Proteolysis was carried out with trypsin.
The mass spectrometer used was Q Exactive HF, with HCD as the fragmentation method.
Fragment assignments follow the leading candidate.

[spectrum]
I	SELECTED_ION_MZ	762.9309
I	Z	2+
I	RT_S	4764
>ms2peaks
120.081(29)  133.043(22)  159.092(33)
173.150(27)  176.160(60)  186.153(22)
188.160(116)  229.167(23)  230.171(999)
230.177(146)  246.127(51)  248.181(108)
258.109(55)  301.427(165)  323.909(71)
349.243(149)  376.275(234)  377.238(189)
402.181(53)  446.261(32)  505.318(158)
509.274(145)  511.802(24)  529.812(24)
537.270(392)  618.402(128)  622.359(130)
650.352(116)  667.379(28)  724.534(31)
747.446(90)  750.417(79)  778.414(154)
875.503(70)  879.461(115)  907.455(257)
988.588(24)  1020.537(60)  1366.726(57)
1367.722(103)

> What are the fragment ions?
376.275 [y1 +K[+229.1629]], 505.318 [y2 +E], 618.402 [y3 +I], 747.446 [y4 +E], 875.503 [y5 +Q], 988.588 [y6 +I], 377.238 [b1 +[+229.1629]-F], 537.270 [b2 +C[+57.0215]], 650.352 [b3 +I], 778.414 [b4 +Q], 907.455 [b5 +E], 1020.537 [b6 +I], 349.243 [a1], 509.274 [a2], 622.359 [a3], 750.417 [a4], 879.461 [a5], 258.109 [int. QE], 402.181 [int. C[+57.0215]IQ], 120.081 [immonium F], 133.043 [immonium C(cam)], 230.171 [cleaved tag]

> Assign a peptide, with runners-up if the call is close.
[+229.1629]-FC[+57.0215]IQEIEK[+229.1629] 99%

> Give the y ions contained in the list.
y1, y2, y3, y4, y5 and y6.